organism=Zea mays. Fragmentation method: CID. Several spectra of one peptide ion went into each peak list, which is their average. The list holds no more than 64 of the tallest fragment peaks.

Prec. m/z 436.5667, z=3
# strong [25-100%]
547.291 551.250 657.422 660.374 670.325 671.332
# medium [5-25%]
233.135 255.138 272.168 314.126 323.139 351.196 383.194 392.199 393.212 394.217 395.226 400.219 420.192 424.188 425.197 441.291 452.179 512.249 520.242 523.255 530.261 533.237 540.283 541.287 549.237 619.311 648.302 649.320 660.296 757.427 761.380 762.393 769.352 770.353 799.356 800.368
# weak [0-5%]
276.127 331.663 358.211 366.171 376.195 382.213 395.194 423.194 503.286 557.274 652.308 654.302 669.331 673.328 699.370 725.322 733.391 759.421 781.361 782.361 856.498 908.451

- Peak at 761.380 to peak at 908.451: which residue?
  Observed 147.071, residue mass 147.068, matched to phenylalanine (F).

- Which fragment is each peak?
  y(2) +PR = 272.168, y(3) +Q = 400.219, y(4) +F = 547.291, y(5) +L = 660.374, y(6) +P = 757.427, y(7) +V = 856.498, b(4) = 323.139, b(5) +E = 452.179, b(6) +V = 551.250, b(6)²⁺ = 276.127, b(7) +P = 648.302, b(8) +L = 761.380, b(9) +F = 908.451, y(2)-NH3 = 255.138, y(3)-H2O = 382.213, y(3)-NH3 = 383.194, y(4)-NH3 = 530.261, b(6)-H2O = 533.237, a(5) = 424.188, a(6) = 523.255, a(8) = 733.391, int PLF = 358.211, int HEV = 366.171, int GHEV = 423.194, b(8) iso1 = 762.393

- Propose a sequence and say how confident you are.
  GAGHEVPLFQPR (almost certain, 99%)

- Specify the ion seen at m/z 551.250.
  The signal at m/z 551.250 is annotated b(6): the first 6 residues (GAGHEV), charge 1+.